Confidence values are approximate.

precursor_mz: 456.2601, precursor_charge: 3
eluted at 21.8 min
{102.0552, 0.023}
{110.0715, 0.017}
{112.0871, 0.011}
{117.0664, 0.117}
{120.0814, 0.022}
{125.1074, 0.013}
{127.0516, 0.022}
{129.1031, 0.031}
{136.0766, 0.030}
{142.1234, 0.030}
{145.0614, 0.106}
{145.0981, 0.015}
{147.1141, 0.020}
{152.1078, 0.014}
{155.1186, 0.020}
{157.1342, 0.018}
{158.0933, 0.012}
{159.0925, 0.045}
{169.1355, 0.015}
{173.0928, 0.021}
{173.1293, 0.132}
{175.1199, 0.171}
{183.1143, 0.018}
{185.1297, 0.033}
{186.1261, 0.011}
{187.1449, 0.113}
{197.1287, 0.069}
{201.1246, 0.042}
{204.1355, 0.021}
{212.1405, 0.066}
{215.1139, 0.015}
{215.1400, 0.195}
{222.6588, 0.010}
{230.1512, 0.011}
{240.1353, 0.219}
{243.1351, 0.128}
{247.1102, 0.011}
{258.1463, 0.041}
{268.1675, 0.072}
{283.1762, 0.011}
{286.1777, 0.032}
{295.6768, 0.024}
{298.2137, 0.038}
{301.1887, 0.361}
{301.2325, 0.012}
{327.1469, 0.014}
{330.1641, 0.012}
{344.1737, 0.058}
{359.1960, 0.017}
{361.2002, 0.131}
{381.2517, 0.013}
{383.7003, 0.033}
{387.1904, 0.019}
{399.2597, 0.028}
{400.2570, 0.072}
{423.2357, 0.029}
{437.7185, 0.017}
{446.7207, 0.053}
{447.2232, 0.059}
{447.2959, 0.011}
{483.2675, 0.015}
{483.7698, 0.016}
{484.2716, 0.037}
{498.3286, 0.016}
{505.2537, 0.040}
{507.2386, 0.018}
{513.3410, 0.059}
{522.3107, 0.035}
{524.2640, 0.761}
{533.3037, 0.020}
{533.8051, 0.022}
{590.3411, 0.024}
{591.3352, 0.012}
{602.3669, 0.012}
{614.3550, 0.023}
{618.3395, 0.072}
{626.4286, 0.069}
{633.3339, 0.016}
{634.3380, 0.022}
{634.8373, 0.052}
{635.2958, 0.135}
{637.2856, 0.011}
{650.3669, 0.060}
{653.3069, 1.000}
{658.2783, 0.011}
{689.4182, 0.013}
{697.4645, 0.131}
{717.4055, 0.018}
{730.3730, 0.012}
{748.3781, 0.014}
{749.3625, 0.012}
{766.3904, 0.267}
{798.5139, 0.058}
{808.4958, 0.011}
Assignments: 175.12 = y(1)+ +R, 423.24 = y(3)+ +FT, 522.31 = y(4)+ +V, 650.37 = y(5)+ +Q, 505.25 = b(4)+, 618.34 = b(5)+ +L, 717.41 = b(6)+ +V, 158.09 = y(1)-NH3+, 633.33 = y(5)-NH3+, 590.34 = a(5)+, 112.09 = R-NH3 immonium, 120.08 = F immonium, 136.08 = Y immonium
First choice: YRGQLVQVFTR
Confidence: highly likely
Formula: C62H99N19O16 | Theoretical neutral mass: 1365.7517 Da | Precursor mass error: +4.9 ppm | Intensity explained: 9% | Bond coverage: 6 of 10 | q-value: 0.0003 | Protein match: Ribosome maturation factor RimP (rimP, A0A8S0WHA6) | Residues: 96-106 | Measured neutral mass: 1365.758 Da | Residues whose order the peaks leave open: Y1-Q4, F9-T10
Probable second peptide in the scan: LTALLVPGK, 2+, precursor 456.30. Ions: 147.11 = y(1)+, 204.14 = y(2)+, 215.14 = b(2)+, 286.18 = b(3)+, 301.19 = y(3)+, 399.26 = b(4)+, 400.26 = y(4)+, 513.34 = y(5)+, 626.43 = y(6)+, 697.46 = y(7)+, 798.51 = y(8)+

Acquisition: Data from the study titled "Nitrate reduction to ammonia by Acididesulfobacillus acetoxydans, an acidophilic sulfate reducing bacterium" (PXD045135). Taxon: Acididesulfobacillus acetoxydans. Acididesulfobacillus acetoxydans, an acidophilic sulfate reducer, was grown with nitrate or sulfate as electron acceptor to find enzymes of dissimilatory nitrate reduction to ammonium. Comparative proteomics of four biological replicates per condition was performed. Recorded for this sample: strain: DSM 29876; material: cells; medium: anoxic basal medium with glycerol and yeast extract; time: mid-exponential phase; treatment: nitrate as electron acceptor (20 mM nitrate). The peptides result from digestion with trypsin. For these measurements the instrument was Orbitrap Exploris 480 and fragmentation was done by HCD.